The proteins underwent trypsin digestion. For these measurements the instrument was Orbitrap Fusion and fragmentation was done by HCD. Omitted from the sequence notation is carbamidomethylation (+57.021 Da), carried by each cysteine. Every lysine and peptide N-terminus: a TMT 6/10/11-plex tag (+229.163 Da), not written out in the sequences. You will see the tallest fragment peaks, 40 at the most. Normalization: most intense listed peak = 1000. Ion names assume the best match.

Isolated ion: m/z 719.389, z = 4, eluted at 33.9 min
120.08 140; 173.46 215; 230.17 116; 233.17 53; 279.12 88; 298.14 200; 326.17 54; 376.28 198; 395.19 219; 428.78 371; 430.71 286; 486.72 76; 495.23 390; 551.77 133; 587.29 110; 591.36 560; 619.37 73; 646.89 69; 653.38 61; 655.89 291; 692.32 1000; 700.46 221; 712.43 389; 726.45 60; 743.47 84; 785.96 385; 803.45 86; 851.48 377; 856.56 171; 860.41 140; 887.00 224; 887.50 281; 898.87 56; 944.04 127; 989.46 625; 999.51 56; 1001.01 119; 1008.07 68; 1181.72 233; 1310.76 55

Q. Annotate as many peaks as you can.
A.
692.32	b4
989.46	b7
591.36	y8^2
712.43	y10^2
785.96	y11^2
851.48	y12^2
428.78	y5^2
655.89	y9^2
887.50	y13^2 iso1
1181.72	y8
887.00	y13^2
298.14	PAE internal
856.56	y5
120.08	immonium F
860.41	b6
230.17	tag ion
279.12	MF internal
743.47	y4
646.89	y9-18^2
1008.07	y15^2
726.45	y4-17
1310.76	y9
326.17	PLD internal

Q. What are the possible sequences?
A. {"CTSNPAEIAMFLEPLDLPNKR": 0.99}

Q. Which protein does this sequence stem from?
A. Sentrin-specific protease 8 (SENP8, Q96LD8), residues 64 to 84.

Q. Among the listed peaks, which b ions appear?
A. b4, b6 and b7.

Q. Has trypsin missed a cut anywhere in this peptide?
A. Yes: after K20 (1 in all).